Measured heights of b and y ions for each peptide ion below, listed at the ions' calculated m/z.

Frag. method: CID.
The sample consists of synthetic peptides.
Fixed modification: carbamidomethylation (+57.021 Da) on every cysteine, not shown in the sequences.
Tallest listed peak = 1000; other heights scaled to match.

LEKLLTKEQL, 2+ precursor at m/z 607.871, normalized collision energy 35
243.134 150 (b2)
260.160 40 (y2)
371.229 180 (b3)
389.203 40 (y3)
413.773 10 (b7++)
478.295 150 (b8++)
484.313 500 (b4)
486.808 1000 (y8++)
517.298 240 (y4)
542.324 480 (b9++)
551.329 430 (y9++)
597.397 330 (b5)
618.346 490 (y5)
698.445 160 (b6)
731.430 820 (y6)
826.540 130 (b7)
844.514 580 (y7)
955.582 150 (b8)
972.609 160 (y8)
1083.641 20 (b9)
1101.651 10 (y9)

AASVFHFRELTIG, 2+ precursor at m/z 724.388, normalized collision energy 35
290.171 21 (y3)
329.182 10 (b4)
403.255 10 (y4)
458.743 42 (b8++)
476.250 21 (b5)
486.767 52 (y8++)
523.264 167 (b9++)
560.301 83 (y9++)
579.806 385 (b10++)
609.835 42 (y10++)
613.309 125 (b6)
630.330 1000 (b11++)
653.351 146 (y11++)
686.872 521 (b12++)
688.399 177 (y6)
760.378 94 (b7)
835.467 260 (y7)
916.479 42 (b8)
972.526 312 (y8)
1045.521 52 (b9)
1119.595 208 (y9)
1158.605 115 (b10)
1218.663 10 (y10)
1259.653 42 (b11)
1305.695 10 (y11)

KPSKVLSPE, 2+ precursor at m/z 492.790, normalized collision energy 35
245.113 1000 (y2)
332.145 250 (y3)
336.700 250 (y6++)
370.737 625 (b7++)
419.263 750 (b8++)
428.742 500 (y8++)
544.298 250 (y5)
653.434 375 (b6)
672.393 250 (y6)
740.466 875 (b7)
759.425 250 (y7)
856.477 875 (y8)

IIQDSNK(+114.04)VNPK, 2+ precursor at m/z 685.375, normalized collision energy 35
227.175 60 (b2)
244.166 210 (y2)
355.234 70 (b3)
358.208 300 (y3)
450.749 20 (y7++)
457.277 140 (y4)
470.261 50 (b4)
506.775 40 (b8++)
508.262 10 (y8++)
557.293 30 (b5)
563.796 1000 (b9++)
572.291 320 (y9++)
628.833 320 (y10++)
671.336 20 (b6)
699.415 80 (y5)
813.458 100 (y6)
900.490 230 (y7)
913.474 80 (b7)
1012.542 230 (b8)
1015.517 390 (y8)
1126.585 340 (b9)
1143.575 230 (y9)

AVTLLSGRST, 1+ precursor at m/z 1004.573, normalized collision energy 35
363.199 30 (y3)
385.245 80 (b4)
420.220 30 (y4)
498.329 110 (b5)
507.252 60 (y5)
585.361 100 (b6)
620.336 60 (y6)
642.382 20 (b7)
733.420 120 (y7)
798.483 1000 (b8)
834.468 50 (y8)
885.515 560 (b9)
933.536 30 (y9)